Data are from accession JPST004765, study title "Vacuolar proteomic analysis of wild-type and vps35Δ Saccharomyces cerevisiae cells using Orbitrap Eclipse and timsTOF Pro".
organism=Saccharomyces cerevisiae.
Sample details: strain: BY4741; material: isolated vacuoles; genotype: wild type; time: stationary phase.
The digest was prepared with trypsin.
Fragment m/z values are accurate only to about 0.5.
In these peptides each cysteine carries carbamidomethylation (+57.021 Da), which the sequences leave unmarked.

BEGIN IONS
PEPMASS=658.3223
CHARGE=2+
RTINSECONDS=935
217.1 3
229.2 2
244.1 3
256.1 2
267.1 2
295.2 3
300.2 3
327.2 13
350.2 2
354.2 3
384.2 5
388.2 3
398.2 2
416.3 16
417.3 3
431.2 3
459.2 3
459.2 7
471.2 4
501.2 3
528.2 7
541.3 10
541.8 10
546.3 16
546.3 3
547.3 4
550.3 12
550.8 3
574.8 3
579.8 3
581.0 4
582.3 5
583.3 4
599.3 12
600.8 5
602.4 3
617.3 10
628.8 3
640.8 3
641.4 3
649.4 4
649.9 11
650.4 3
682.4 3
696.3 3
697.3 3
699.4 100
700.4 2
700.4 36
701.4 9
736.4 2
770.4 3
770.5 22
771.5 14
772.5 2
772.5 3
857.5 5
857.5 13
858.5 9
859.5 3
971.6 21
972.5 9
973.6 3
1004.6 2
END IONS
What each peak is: 217.1 b2, 229.2 y2-NH3, 327.2 b3-H2O, 350.2 y6++, 416.3 y4, 417.3 y4 isotope, 431.2 a4, 459.2 b4, 528.2 b5-H2O, 541.3 y10-H2O++, 546.3 b5, 550.3 y10++, 599.3 b6-H2O, 600.8 y11++, 602.4 y5, 617.3 b6, 649.4 prec-H2O++, 682.4 y6-NH3, 696.3 b7-H2O, 699.4 y6, 700.4 y6 isotope, 770.5 y7, 771.5 y7 isotope, 857.5 y8, 858.5 y8 isotope, 971.6 y9, 972.5 y9 isotope
Best candidate: DTQNSAPWGLAR, very high, 99%
Elemental formula: C56H86N18O19
Precursor mass error: -1.2 ppm
Intensity explained: 66%
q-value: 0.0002
Organism: Saccharomyces cerevisiae
Order not shown by the fragments: G9-R12